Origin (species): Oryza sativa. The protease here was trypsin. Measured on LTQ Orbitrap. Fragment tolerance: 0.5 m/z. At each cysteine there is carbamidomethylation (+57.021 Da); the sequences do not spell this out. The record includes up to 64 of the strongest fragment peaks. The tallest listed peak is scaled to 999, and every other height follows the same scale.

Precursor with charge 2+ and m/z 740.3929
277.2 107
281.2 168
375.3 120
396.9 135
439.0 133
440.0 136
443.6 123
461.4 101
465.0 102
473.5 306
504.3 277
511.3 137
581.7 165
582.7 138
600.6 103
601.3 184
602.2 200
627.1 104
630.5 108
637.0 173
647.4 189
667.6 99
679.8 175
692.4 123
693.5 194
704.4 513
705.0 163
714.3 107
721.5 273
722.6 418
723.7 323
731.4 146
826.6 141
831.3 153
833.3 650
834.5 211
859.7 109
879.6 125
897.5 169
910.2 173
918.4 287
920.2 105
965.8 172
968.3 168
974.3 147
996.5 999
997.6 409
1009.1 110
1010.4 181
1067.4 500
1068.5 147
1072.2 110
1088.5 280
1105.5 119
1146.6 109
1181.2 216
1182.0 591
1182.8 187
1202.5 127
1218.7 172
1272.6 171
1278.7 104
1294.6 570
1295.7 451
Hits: {"GKLNAYESLELSR": "secure"}
Mods: none
Formula: C64H106N18O22
Monoisotopic mass: 1478.7729 Da
Mass error: -1.1 ppm
Bond coverage: 8 of 12
Precursor neutral mass: 1478.771 Da
Order not shown by the fragments: G1-K2, L3-N4, S8-L9, S12-R13
Assigned peaks: 996.5: y8; 833.3: y7; 1294.6: y11; 704.4: y6; 1067.4: y9; 1295.7: y11 isotope; 997.6: y8 isotope; 1088.5: b10-NH3; 504.3: y4; 834.5: y7 isotope; 647.4: b6; 1218.7: b11; 281.2: b3-H2O; 1068.5: y9 isotope; 731.4: prec-H2O++; 375.3: y3; 1105.5: b10